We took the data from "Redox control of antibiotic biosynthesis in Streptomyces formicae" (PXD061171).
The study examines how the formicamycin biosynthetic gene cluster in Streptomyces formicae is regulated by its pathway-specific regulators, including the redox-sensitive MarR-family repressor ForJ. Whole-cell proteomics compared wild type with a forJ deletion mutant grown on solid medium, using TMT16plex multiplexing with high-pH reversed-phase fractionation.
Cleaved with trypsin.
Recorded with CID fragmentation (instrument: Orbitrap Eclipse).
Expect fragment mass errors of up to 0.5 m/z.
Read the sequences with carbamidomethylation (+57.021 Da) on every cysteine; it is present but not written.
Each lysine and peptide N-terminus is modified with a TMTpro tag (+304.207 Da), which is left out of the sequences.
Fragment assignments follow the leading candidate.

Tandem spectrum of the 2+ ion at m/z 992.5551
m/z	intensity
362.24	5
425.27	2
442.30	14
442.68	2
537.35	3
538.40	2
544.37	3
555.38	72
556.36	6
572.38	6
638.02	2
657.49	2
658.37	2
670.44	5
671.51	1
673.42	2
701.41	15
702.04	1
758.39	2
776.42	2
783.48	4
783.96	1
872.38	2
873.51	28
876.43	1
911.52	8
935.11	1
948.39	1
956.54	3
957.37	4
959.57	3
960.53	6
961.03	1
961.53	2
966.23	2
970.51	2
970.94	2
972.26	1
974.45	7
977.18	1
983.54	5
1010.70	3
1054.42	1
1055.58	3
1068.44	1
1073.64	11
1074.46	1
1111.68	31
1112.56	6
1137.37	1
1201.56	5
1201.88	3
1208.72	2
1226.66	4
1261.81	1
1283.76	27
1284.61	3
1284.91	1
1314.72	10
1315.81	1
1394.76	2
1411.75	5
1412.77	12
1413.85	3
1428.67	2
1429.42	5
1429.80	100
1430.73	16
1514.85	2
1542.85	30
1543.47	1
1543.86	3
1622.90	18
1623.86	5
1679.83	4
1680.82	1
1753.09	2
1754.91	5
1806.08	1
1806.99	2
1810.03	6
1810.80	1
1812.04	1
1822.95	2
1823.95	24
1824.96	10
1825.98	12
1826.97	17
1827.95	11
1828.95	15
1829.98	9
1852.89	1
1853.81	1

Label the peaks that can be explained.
[(442.30, "y4"), (555.38, "y5"), (670.44, "y6"), (783.48, "y7"), (911.52, "y8"), (1010.70, "y9"), (1111.68, "y10"), (1226.66, "y11"), (1283.76, "y12"), (1412.77, "y13"), (1622.90, "y15"), (362.24, "b1"), (572.38, "b3"), (701.41, "b4"), (873.51, "b6"), (974.45, "b7"), (1073.64, "b8"), (1201.56, "b9"), (1314.72, "b10"), (1429.80, "b11"), (1542.85, "b12"), (1810.03, "b15"), (425.27, "y4-NH3"), (537.35, "y5-H2O"), (956.54, "b7-H2O"), (1055.58, "b8-H2O"), (1411.75, "b11-H2O"), (544.37, "a3"), (983.54, "p-H2O++"), (671.51, "y6 iso1"), (1074.46, "b8 iso1"), (1112.56, "y10 iso1"), (1284.61, "y12 iso1"), (1315.81, "b10 iso1"), (1413.85, "y13 iso1"), (1430.73, "b11 iso1"), (1623.86, "y15 iso1")]

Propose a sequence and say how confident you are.
GPLEGDTVQLDIPAVR, probability 0.99

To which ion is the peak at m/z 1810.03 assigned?
The peak at m/z 1810.03 is the ion b15, which here means the first 15 residues (GPLEGDTVQLDIPAV), charge 1+.

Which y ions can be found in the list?
y4, y5, y6, y7, y8, y9, y10, y11, y12, y13 and y15.

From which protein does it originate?
Pyrophosphate--fructose 6-phosphate 1-phosphotransferase (pfp, A0A291Q5P3), residues 43 to 58.

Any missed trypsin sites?
Missed cleavages: none.